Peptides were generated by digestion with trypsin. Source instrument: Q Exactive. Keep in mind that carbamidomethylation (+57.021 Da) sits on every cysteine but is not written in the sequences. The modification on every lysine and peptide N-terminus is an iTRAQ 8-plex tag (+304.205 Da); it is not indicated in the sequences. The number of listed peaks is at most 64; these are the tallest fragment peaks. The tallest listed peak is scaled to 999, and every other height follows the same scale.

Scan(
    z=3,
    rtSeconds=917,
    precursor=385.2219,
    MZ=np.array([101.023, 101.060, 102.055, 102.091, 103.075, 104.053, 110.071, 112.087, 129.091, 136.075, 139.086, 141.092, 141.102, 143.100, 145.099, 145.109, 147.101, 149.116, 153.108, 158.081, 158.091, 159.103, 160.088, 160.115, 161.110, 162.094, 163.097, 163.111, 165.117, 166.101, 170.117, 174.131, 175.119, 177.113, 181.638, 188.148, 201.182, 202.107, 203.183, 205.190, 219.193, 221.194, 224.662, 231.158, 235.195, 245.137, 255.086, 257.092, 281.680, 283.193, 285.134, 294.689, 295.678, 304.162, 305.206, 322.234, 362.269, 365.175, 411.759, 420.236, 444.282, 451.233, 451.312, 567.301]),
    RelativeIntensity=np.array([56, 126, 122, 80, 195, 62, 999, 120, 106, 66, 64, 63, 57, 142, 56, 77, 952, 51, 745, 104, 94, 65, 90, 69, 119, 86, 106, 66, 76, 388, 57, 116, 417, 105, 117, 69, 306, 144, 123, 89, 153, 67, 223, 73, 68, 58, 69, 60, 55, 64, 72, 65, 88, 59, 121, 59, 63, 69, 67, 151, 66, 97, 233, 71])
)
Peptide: IEGVFER (25%)
Explained peaks: 175.119 = y1+, 304.162 = y2+, 451.233 = y3+, 158.091 = y1-NH3+, 102.055 = Imm-E, 112.087 = Imm-R-NH3